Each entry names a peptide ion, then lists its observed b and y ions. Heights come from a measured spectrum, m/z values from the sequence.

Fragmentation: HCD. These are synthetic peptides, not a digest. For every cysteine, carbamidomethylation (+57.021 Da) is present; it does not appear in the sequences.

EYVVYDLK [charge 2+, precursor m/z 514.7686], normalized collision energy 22
147.113; I=30 = y1
260.197; I=150 = y2
293.113; I=160 = b2
319.181; I=30 = y5^2
368.716; I=170 = y6^2
375.224; I=190 = y3
392.182; I=60 = b3
450.247; I=10 = y7^2
491.250; I=20 = b4
538.287; I=1000 = y4
637.356; I=860 = y5
736.424; I=460 = y6
899.487; I=20 = y7

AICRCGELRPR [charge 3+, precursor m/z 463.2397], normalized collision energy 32
175.119; I=75 = y1
185.128; I=65 = b2
271.182; I=1000 = y4^2
272.172; I=108 = y2
364.214; I=21 = y6^2
444.229; I=108 = y7^2
501.260; I=32 = b4
522.280; I=11 = y8^2
541.357; I=21 = y4
558.774; I=43 = b9^2
602.295; I=118 = y9^2
607.300; I=32 = b10^2
658.837; I=21 = y10^2
718.312; I=11 = b6
847.355; I=215 = b7

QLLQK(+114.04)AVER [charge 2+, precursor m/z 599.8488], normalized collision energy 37
175.119; I=330 = y1
242.150; I=260 = b2
304.162; I=180 = y2
355.234; I=110 = b3
403.230; I=220 = y3
474.267; I=670 = y4
479.277; I=30 = y7^2
483.293; I=10 = b4
716.405; I=660 = y5
844.464; I=730 = y6
957.548; I=1000 = y7
1070.632; I=80 = y8

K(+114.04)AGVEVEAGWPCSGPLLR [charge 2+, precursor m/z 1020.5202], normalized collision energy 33
175.119; I=100 = y1
288.203; I=20 = y2
314.182; I=150 = b2
371.204; I=100 = b3
470.272; I=130 = b4
498.340; I=60 = y4
555.361; I=100 = y5
599.315; I=130 = b5
642.393; I=60 = y6
698.383; I=80 = b6
802.424; I=50 = y7
827.426; I=60 = b7
898.463; I=70 = b8
899.477; I=1000 = y8
955.484; I=50 = b9
1085.556; I=210 = y9
1141.564; I=80 = b10
1142.578; I=430 = y10
1213.615; I=460 = y11
1342.657; I=540 = y12
1441.726; I=320 = y13
1570.768; I=370 = y14
1669.837; I=60 = y15
1726.858; I=260 = y16
1797.895; I=50 = y17

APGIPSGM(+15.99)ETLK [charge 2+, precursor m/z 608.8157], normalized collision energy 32
147.113; I=20 = y1
169.097; I=100 = b2
226.119; I=440 = b3
339.203; I=240 = b4
361.245; I=20 = y3
439.718; I=130 = y8^2
490.287; I=10 = y4
573.297; I=70 = y11^2
694.344; I=30 = y6
781.376; I=50 = y7
878.429; I=1000 = y8
991.513; I=10 = y9
1048.534; I=70 = y10

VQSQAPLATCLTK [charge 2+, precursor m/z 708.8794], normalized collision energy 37
147.113; I=70 = y1
228.134; I=840 = b2
248.160; I=180 = y2
315.166; I=150 = b3
361.245; I=100 = y3
452.252; I=150 = y8^2
514.262; I=60 = b5
521.275; I=360 = y4
611.315; I=10 = b6
622.323; I=380 = y5
693.360; I=380 = y6
806.444; I=110 = y7
903.497; I=1000 = y8
974.534; I=280 = y9
1102.593; I=30 = y10
1189.625; I=260 = y11

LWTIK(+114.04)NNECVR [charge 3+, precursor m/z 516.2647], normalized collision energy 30
175.119; I=310 = y1
274.187; I=110 = y2
300.171; I=520 = b2
401.218; I=110 = b3
434.218; I=490 = y3
517.246; I=1000 = y7^2
563.261; I=370 = y4
573.788; I=350 = y8^2
624.312; I=490 = y9^2
677.304; I=380 = y5
717.351; I=220 = y10^2
756.440; I=20 = b5
791.346; I=780 = y6
1033.484; I=500 = y7
1146.568; I=60 = y8

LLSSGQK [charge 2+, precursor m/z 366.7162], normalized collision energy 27
147.113; I=40 = y1
227.175; I=130 = b2
275.171; I=20 = y2
332.193; I=70 = y3
419.225; I=70 = y4
506.257; I=1000 = y5
619.341; I=300 = y6

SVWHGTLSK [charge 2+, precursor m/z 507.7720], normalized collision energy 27
147.113; I=110 = y1
187.108; I=160 = b2
234.145; I=120 = y2
321.682; I=90 = y6^2
347.229; I=20 = y3
373.187; I=40 = b3
414.722; I=1000 = y7^2
448.277; I=30 = y4
464.256; I=90 = y8^2
505.298; I=370 = y5
510.246; I=100 = b4
567.267; I=30 = b5
642.357; I=470 = y6
668.315; I=40 = b6
781.399; I=60 = b7
828.436; I=560 = y7
868.431; I=40 = b8